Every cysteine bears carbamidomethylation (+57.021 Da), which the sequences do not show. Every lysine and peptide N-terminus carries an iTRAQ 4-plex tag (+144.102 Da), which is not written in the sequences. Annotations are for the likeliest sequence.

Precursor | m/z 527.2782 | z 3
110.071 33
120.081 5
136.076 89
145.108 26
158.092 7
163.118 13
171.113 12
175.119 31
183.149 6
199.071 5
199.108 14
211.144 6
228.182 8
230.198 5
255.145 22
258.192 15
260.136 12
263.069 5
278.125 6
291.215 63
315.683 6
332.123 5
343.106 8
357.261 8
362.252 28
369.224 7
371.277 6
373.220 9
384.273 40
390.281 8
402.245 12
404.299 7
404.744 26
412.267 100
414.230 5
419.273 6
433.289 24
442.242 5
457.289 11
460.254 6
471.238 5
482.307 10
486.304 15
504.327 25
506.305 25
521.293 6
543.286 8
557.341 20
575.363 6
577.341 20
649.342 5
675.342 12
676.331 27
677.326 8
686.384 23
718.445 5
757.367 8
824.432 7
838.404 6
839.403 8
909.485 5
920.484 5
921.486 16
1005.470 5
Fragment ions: 291.215 y1; 362.252 y2; 433.289 y3; 504.327 y4; 575.363 y5; 258.192 b1; 357.261 b2; 486.304 b3; 557.341 b4; 686.384 b5; 1005.470 b8; 230.198 a1; 145.108 tag ion
Suggested sequence: LVEAEM(+15.99)DGAAAAK 99%
Mods: oxidation on M6; Chemical formula: C61[13C]6H114N16[15N]2O23S; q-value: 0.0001; Neutral mass: 1578.813 Da; Order not fixed by the main ion series: M6-G8

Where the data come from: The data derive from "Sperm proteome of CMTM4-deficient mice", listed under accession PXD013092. This one is from Mus musculus. Conditions of this sample: material: sperm; itraq mix: Cmtm4 knockout and wild type. The protein sample was treated with trypsin for digestion. The mass spectrometer was Q Exactive.